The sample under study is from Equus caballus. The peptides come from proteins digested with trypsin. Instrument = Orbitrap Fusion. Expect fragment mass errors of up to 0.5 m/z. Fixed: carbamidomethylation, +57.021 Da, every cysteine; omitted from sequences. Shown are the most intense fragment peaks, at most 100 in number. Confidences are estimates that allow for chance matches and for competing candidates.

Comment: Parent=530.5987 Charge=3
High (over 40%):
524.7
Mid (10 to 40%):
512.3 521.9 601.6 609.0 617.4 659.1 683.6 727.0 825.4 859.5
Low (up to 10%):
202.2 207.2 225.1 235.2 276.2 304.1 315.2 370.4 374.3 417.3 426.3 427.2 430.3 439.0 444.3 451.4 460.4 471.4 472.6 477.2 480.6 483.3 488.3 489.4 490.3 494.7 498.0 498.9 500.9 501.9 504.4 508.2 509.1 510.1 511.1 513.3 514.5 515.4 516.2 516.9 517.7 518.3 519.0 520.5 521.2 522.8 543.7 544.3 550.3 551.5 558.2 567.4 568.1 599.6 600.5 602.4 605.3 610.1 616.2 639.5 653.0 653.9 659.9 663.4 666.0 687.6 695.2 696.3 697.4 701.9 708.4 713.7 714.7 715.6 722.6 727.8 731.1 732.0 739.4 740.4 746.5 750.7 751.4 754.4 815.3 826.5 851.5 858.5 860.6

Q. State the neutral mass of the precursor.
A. 1588.774 Da. Working: subtract the proton mass 1.00728 from the m/z, then multiply by 3.

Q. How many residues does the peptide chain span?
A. 14 residues long.

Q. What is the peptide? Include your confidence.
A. HSFGEGVHHLDNLK
Assignment confidence: 99%

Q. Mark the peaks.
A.
374.3  y3
739.4  y6
683.6  y12++
727.0  y13++
225.1  b2
558.2  b5
851.5  b8
494.7  b9++
609.0  b11++
859.5  y7-NH3
417.3  b8-H2O++
524.7  precursor-H2O+++
740.4  y6 isotope
860.6  y7-NH3 isotope

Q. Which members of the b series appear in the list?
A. b2, b5, b8, b9 and b11.

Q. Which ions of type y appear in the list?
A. y3, y6, y12 and y13.